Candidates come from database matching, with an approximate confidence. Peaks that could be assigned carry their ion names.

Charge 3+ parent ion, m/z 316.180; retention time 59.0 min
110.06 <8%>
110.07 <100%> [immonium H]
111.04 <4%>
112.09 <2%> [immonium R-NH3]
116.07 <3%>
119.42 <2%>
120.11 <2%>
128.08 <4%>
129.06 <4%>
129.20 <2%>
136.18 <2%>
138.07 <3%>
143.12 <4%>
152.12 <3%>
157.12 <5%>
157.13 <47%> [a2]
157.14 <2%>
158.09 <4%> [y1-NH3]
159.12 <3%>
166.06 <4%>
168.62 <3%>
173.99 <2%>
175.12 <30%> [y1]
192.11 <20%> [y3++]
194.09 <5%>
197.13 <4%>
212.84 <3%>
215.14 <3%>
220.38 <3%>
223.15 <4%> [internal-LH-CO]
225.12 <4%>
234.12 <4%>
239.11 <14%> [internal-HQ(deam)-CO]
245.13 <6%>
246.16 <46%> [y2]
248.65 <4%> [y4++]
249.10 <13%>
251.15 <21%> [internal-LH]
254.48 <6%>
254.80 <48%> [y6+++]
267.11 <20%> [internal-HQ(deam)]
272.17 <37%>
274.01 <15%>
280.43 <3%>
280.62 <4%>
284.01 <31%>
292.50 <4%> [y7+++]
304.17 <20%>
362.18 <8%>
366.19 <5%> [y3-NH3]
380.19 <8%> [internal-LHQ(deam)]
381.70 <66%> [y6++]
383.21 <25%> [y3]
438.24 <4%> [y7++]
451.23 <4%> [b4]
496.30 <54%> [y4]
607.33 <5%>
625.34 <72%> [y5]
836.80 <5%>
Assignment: ALHQ(deam)LHAR (confidence 0.90)
Mods: deamidation on Q4; Chemical formula: C41H67N15O11; Bonds covered: 7 of 7; Observed mass: 945.518 Da; Residues whose order the peaks leave open: none

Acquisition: Sample from Homo sapiens. Fragmented by HCD.